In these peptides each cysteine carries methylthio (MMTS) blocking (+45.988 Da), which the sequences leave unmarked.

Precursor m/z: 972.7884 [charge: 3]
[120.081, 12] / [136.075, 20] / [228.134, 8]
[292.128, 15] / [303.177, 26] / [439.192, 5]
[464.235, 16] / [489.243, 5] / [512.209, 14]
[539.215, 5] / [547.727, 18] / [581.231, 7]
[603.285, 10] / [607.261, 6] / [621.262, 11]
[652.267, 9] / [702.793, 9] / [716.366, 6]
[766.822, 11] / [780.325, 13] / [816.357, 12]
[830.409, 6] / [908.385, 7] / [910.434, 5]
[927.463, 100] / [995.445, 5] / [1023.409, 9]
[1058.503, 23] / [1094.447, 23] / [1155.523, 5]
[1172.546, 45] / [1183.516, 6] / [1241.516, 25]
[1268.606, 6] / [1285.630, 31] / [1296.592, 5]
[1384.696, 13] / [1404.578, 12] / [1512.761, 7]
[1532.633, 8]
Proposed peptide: AQHDEAQQN(deam)AFYQVLNMPNLNADQR - probable
Modifications: deamidation on N9; Elemental formula: C123H186N38O43S; Mass error: +6.1 ppm; Matched intensity: 96%; Protein: Immunoglobulin G-binding protein A (spa, P38507); Position in protein: 37-61; Species: Staphylococcus aureus
Fragment ions:
m/z 120.081: F immonium
m/z 136.075: Y immonium
m/z 228.134: int. QV
m/z 292.128: int. YQ
m/z 303.177: y2
m/z 464.235: y8++
m/z 489.243: y4
m/z 512.209: b9++
m/z 539.215: b10-NH3++
m/z 547.727: b10++
m/z 581.231: b5
m/z 603.285: y5
m/z 621.262: b11++
m/z 652.267: b6
m/z 702.793: b12++
m/z 716.366: y6
m/z 766.822: b13++
m/z 780.325: b7
m/z 816.357: b14++
m/z 830.409: y7
m/z 908.385: b8
m/z 910.434: y8-NH3
m/z 927.463: y8
m/z 995.445: b17++
m/z 1023.409: b9
m/z 1058.503: y9
m/z 1094.447: b10
m/z 1155.523: y10-NH3
m/z 1172.546: y10
m/z 1241.516: b11
m/z 1268.606: y11-NH3
m/z 1285.630: y11
m/z 1384.696: y12
m/z 1404.578: b12
m/z 1512.761: y13
m/z 1532.633: b13

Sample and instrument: The proteins underwent trypsin digestion. MS/MS fragmentation: HCD.